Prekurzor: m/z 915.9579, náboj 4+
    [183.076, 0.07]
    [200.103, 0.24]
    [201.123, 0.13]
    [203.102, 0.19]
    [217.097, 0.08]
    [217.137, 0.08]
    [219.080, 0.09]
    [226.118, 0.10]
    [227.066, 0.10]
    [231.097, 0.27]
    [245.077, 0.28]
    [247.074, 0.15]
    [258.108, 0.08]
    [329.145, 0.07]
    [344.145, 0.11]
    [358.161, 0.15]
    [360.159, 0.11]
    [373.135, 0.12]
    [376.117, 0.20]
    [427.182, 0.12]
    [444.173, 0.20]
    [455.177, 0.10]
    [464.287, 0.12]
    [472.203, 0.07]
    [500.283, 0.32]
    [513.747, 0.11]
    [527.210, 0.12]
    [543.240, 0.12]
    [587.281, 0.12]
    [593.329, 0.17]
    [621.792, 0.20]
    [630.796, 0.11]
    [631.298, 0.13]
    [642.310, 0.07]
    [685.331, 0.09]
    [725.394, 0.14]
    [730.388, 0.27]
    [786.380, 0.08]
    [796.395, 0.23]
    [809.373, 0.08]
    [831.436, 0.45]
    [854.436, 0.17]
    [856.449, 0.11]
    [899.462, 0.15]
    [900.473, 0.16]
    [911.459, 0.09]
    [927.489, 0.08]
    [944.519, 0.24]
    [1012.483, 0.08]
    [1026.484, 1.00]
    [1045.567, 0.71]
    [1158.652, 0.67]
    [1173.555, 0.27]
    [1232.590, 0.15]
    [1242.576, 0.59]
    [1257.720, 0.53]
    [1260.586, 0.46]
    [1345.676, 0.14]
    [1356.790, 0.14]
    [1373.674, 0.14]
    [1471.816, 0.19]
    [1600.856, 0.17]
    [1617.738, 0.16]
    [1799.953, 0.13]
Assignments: internal AQ at 200.103; internal SI at 201.123; a2 at 203.102; internal DM-28 at 219.080; internal PQ at 226.118; internal ED-18 at 227.066; b2 at 231.097; internal ED at 245.077; internal DM at 247.074; internal QE at 258.108; internal AQE at 329.145; internal EDV at 344.145; internal IED at 358.161; internal DMI at 360.159; internal QED at 373.135; internal EDM at 376.117; internal AQED at 444.173; y4 at 464.287; internal QEDV at 472.203; b4 at 500.283; b9^2 at 513.747; internal PQEGD at 527.210; b10^2 at 587.281; y5 at 593.329; b11-18^2 at 621.792; b11^2 at 630.796; b11^2 13C at 631.298; b6 at 725.394; y6 at 730.388; b14^2 at 809.373; y7 at 831.436; b7 at 854.436; y15-17^2 at 856.449; y16^2 at 900.473; b8 at 911.459; y8-17 at 927.489; y8 at 944.519; b9 at 1026.484; y9 at 1045.567; y10 at 1158.652; b10 at 1173.555; a11 at 1232.590; b11-18 at 1242.576; y11 at 1257.720; b11 at 1260.586; a12 at 1345.676; y12 at 1356.790; b12 at 1373.674; y13 at 1471.816; y14 at 1600.856; b14 at 1617.738; y16 at 1799.953
Assignment: TELRPQEGDFSIEDMIAQEDVVITITHEGFIK - 99%
PTMs: none; Monoisotopic mass: 3659.8029 Da; Protein: DNA gyrase subunit A (gyrA, Q8KG27); Protein's organism: Chlorobaculum tepidum; Residues the ladder does not order: T1-E2, L3-R4, P5-Q6, E13-D14, M15-I16, A17-Q18, G29-K32

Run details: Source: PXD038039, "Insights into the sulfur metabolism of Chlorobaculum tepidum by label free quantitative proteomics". Sample origin: Chlorobaculum tepidum TLS. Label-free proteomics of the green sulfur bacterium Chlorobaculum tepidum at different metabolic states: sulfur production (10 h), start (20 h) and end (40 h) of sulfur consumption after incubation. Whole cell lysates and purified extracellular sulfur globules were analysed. Sample conditions: material: whole cell lysate; time: 20 hours post incubation. The enzyme used for digestion was trypsin. Ions fragmented via HCD.